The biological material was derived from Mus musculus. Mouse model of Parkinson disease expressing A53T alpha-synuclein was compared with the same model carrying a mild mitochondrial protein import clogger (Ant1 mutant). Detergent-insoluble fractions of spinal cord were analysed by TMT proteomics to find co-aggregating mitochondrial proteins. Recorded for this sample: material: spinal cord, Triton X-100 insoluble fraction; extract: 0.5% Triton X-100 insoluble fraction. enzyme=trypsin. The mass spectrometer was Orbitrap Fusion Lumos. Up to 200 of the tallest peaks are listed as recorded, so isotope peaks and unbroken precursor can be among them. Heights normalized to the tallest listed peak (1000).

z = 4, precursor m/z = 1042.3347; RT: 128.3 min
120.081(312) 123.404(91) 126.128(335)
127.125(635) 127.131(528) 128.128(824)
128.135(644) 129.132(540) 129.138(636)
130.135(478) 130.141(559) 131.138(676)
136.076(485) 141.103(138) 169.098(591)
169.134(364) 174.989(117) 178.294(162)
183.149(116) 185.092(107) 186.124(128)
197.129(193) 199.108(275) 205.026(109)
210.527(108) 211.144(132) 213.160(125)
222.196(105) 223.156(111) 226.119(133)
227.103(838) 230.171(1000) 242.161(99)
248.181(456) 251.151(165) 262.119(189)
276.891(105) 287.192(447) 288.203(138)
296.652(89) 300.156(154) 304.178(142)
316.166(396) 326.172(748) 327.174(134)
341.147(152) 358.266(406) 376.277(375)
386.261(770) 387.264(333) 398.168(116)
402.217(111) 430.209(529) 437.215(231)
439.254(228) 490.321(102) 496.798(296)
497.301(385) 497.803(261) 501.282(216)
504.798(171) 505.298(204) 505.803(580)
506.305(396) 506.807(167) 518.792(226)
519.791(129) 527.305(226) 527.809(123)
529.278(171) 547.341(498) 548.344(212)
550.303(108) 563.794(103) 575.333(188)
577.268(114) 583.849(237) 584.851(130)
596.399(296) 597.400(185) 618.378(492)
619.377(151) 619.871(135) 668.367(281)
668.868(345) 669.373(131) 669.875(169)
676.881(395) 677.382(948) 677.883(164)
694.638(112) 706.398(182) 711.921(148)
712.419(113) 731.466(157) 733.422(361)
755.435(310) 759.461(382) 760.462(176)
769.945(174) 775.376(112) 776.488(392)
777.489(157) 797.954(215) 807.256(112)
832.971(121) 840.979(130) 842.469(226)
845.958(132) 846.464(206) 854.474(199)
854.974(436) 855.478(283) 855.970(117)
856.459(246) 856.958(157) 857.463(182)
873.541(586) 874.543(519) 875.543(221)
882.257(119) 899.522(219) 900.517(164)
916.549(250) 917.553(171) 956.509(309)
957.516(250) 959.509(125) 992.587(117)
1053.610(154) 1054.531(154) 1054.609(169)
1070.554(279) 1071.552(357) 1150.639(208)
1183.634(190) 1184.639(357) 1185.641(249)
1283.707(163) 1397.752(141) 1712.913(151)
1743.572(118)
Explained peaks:
376.277,y1
490.321,y2
547.341,y3
618.378,y4
755.435,y5
842.469,y6
956.509,y8
1070.554,y9
1183.634,y10
856.459,y15^2
287.192,b1
386.261,b2
596.399,b4
759.461,b5
916.549,b6
1053.610,b7
527.305,b7^2
583.849,b8^2
676.881,b10^2
733.422,b11^2
854.474,b14^2
899.522,b6-17
518.792,b7-17^2
575.333,b8-17^2
668.367,b10-17^2
845.958,b14-17^2
358.266,a2
731.466,a5
300.156,int(IAD)
316.166,int(PAF)
326.172,int(PEV)
341.147,int(NPE)
398.168,int(GNPE)
430.209,int(PAFN)
437.215,int(HIAD)
439.254,int(PEVI)
529.278,int(PAFNV)
120.081,imm F
136.076,imm Y
230.171,whole tag
126.128,reporter
127.125,reporter
127.131,reporter
128.128,reporter
128.135,reporter
129.132,reporter
129.138,reporter
130.135,reporter
130.141,reporter
131.138,reporter
327.174,int(PEV)+i
387.264,b2+i
527.809,b7^2+i
548.344,y3+i
597.400,b4+i
619.377,y4+i
668.868,b10-17^2+i
669.373,b10-17^2+2i
669.875,b10-17^2+3i
760.462,b5+i
846.464,b14-17^2+i
856.958,y15^2+i
857.463,y15^2+2i
900.517,b6-17+i
917.553,b6+i
957.516,y8+i
1054.609,b7+i
1071.552,y9+i
Peptide: (tmt)-GVPLYR(cit)HIADLAGNPEVILPVPAFNVINGGSHAGNK(tmt) (confidence 90%)
Formula: C184[13C]8H303N49[15N]2O52 | Calculated mass: 4165.2842 Da | Error: +6.1 ppm | Backbone bonds with an ion: 20 of 35 | Neutral mass: 4165.310 Da | Stretches of unproven order: P3-L4, A9-D10, A12-N14, P15-V21, P22-V26